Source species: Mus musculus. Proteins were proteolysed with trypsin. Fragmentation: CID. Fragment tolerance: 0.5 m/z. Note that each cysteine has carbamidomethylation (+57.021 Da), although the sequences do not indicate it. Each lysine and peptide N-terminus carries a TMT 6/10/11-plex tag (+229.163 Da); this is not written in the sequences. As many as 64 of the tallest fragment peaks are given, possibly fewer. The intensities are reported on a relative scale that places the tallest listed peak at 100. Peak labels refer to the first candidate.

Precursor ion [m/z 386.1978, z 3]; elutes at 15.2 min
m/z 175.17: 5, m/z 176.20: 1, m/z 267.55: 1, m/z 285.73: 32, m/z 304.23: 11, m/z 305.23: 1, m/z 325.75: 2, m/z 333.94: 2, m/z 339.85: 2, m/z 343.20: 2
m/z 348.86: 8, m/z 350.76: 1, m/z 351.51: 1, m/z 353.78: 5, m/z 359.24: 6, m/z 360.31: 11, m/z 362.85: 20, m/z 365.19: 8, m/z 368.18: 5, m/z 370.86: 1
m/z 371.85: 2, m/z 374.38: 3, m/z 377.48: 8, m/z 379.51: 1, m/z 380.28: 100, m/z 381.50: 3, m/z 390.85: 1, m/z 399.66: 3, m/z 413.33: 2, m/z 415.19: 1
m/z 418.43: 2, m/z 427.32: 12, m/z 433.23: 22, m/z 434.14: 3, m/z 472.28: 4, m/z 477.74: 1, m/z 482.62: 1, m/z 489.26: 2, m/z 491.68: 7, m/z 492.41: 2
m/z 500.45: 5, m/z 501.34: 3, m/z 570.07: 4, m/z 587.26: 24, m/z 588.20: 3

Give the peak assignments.
380.28 (prec-H2O³⁺); 285.73 (y4²⁺); 587.26 (b3); 433.23 (y3); 362.85 (b4²⁺); 427.32 (b5²⁺); 304.23 (y2); 491.68 (b6²⁺); 359.24 (b1); 175.17 (y1); 472.28 (b2); 588.20 (b3+i); 399.66 (y6²⁺); 434.14 (y3+i); 343.20 (y5²⁺)

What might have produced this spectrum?
ELDHEER (prob. 0.99)

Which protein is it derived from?
FAT atypical cadherin 1 (Fat1, A0A1L1SQU7), residues 2899 to 2905.